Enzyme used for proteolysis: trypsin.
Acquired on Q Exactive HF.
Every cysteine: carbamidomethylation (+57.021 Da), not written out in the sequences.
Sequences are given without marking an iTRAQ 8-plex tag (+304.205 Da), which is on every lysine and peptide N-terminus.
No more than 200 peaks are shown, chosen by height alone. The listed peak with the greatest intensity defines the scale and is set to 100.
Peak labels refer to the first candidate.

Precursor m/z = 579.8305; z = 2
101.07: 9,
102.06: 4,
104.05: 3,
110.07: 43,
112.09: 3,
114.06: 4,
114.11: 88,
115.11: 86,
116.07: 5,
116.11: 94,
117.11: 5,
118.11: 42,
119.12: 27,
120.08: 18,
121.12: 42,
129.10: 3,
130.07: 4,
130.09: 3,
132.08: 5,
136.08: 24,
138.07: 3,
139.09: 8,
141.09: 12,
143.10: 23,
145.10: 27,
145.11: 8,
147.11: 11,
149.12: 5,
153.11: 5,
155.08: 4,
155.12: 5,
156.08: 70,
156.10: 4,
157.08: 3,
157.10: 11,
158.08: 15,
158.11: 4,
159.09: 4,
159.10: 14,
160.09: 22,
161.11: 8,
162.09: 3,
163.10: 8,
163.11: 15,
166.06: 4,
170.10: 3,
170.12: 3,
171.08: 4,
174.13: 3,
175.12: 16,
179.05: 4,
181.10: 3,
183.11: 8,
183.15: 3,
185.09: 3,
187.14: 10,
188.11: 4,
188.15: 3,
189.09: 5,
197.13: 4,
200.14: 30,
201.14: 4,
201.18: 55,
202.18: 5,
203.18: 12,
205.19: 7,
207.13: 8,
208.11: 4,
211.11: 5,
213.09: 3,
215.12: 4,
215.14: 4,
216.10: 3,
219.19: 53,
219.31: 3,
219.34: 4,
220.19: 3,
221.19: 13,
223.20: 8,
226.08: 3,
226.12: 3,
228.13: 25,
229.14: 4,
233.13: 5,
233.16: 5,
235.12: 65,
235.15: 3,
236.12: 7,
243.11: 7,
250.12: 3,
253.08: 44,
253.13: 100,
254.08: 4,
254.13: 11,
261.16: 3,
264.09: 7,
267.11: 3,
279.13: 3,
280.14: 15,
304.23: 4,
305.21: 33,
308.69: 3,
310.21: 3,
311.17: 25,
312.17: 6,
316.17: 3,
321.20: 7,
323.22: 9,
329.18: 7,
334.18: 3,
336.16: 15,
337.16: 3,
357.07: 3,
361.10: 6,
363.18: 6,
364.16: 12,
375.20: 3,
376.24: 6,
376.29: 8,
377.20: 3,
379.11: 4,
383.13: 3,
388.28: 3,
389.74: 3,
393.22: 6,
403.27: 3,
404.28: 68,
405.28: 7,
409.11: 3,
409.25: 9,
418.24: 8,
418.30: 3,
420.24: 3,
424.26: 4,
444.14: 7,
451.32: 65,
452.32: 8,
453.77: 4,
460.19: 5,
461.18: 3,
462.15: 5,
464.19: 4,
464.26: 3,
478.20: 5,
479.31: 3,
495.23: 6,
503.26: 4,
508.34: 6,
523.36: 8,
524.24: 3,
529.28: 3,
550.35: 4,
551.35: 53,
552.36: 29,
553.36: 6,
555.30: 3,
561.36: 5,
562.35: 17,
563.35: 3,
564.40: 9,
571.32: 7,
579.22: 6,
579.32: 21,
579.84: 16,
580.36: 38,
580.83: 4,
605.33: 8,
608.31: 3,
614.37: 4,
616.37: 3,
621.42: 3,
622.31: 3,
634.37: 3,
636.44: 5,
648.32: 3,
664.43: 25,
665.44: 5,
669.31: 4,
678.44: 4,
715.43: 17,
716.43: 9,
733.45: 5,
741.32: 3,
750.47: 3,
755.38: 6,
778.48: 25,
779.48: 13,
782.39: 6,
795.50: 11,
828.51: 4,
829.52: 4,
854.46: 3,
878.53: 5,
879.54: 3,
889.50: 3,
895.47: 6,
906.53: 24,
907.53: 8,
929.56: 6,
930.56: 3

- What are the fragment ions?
  156.08 is y1, 253.13 is y2, 495.23 is y4, 608.31 is y5, 755.38 is y6, 404.28 is b1, 551.35 is b2, 664.43 is b3, 778.48 is b4, 906.53 is b5, 138.07 is y1-H2O, 235.12 is y2-H2O, 364.16 is y3-NH3, 478.20 is y4-NH3, 889.50 is b5-NH3, 376.29 is a1, 523.36 is a2, 636.44 is a3, 571.32 is precursor-NH3^2, 375.20 is internal FIN, 503.26 is internal FINQ, 101.07 is Imm-Q, 110.07 is Imm-H, 114.11 is reporter, 115.11 is reporter, 116.11 is reporter, 117.11 is reporter, 118.11 is reporter, 119.12 is reporter, 121.12 is reporter, 157.08 is y1 isotope, 236.12 is y2-H2O isotope, 254.13 is y2 isotope, 405.28 is b1 isotope, 665.44 is b3 isotope, 779.48 is b4 isotope, 907.53 is b5 isotope

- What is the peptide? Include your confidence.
  VFINQPH
ID confidence: 0.98

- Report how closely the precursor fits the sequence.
  Since the calculated m/z is 579.8323, the error works out to -3.1 ppm.

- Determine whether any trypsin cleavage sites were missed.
  No missed sites.

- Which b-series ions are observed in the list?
  b1, b2, b3, b4 and b5.

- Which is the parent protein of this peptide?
  Putative thioredoxin-like protein 1 (C7M84_016250, A0A3R7QFF7), residues 81 to 87.